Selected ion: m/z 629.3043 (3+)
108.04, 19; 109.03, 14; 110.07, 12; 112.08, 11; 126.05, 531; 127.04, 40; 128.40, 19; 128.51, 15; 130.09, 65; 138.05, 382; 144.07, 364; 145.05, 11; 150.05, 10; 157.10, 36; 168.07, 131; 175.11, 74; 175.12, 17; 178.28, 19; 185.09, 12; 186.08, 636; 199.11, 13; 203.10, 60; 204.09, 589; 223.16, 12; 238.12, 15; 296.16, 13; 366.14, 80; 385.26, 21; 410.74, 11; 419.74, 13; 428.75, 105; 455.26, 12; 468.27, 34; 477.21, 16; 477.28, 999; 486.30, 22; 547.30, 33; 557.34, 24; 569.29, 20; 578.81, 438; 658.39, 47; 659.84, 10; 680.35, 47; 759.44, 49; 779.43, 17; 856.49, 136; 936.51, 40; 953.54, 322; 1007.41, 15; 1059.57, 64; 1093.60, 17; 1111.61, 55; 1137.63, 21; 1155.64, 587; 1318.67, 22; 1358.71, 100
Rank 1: TTPPTTATPIR plus O-linked sugar of composition HexNAc2Hex2 (+730.264 Da), site not determined [fairly high, 90%]
Precursor neutral mass: 1884.891 Da
Fragment annotation: 175.12 y1; 385.26 y3; 486.30 y4; 557.34 y5; 658.39 y6; 759.44 y7; 856.49 y8; 428.75 y8++; 953.54 y9; 477.28 y9++; 203.10 b2; 419.74 y8-H2O++; 936.51 y9-NH3; 468.27 y9-H2O++; 185.09 b2-H2O; 175.11 a2; 138.05 HexNAc fragment; 144.07 HexNAc fragment; 168.07 HexNAc-2H2O; 186.08 HexNAc-H2O; 204.09 HexNAc; 366.14 HexHexNAc; 1155.64 Y0; 1358.71 Y1; 199.11 int. TP; 296.16 int. TPP; 569.29 int. PPTTAT

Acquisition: The sample was sourced from Homo sapiens. The study asks how leader and follower cell subpopulations, isolated from a collectively invading cancer cell population by image-guided selection (SaGA), communicate during cooperative invasion. Conditioned media from the two subpopulations were compared by label-free proteomics to define differences in their secreted proteins. Sample conditions: material: conditioned medium; strain: leader subpopulation. The proteins had been digested by trypsin. Instrument used: Thermo Orbitrap Fusion Lumos Tribrid. Fragmentation used: HCD.